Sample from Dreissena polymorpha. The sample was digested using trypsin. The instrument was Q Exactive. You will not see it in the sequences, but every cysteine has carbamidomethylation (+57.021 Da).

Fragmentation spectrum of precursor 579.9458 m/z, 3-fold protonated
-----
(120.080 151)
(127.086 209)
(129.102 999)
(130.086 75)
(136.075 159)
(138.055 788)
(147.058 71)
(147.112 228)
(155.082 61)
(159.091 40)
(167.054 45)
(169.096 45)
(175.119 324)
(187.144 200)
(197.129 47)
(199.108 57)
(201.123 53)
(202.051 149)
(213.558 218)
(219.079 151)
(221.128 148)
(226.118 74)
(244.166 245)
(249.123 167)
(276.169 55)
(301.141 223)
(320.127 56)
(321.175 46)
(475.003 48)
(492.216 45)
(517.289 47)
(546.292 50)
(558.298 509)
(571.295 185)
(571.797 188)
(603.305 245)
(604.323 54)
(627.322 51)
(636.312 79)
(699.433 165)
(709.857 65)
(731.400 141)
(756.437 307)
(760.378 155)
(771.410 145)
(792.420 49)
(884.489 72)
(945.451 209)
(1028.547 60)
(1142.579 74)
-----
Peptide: AM(+15.99)TFENGSQGGERLPK [near certain, 99%]
Modifications: oxidation on M2
Elemental formula: C72H116N22O26S
Monoisotopic mass: 1736.8152 Da
Precursor mass error: +0.2 ppm
Explained intensity: 38%
Protein: Uncharacterized protein (DPMN_027131, A0A9D4LUP3)
Measured neutral mass: 1736.816 Da
Order not fixed by the main ion series: A1-M2, G7-S8, G10-L14
Ions assigned: y1+ 147.11, y2+ 244.17, y7+ 756.44, y8+ 884.49, y10+ 1028.55, y11+ 1142.58, y11++ 571.80, y12++ 636.31, y13++ 709.86, y14++ 760.38, b2+ 219.08, b3+ 320.13, y1-H2O+ 129.10, y1-NH3+ 130.09, y12-H2O++ 627.32, b2-CH4SO+ 155.08, F immonium 120.08